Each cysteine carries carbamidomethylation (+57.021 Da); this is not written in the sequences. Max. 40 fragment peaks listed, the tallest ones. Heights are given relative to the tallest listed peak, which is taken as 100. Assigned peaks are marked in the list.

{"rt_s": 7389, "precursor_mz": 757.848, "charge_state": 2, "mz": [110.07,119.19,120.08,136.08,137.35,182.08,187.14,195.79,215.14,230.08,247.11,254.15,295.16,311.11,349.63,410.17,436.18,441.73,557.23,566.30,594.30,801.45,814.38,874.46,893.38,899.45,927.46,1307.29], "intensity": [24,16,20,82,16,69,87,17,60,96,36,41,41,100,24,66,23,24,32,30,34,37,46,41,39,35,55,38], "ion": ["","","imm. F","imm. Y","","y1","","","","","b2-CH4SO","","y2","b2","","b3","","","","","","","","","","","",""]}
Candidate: YM[Oxidation]VFYNDGLTLY 90%
Chemical formula: C72H99N13O21S | Backbone bonds with an ion: 4 of 11 | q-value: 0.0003 | Specificity: one end was not made by the enzyme

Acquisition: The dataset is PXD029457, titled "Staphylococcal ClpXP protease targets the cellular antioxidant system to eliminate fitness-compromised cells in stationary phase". The sample was prepared from Staphylococcus aureus. Proteins were proteolysed with trypsin. Recorded on Orbitrap Fusion Lumos.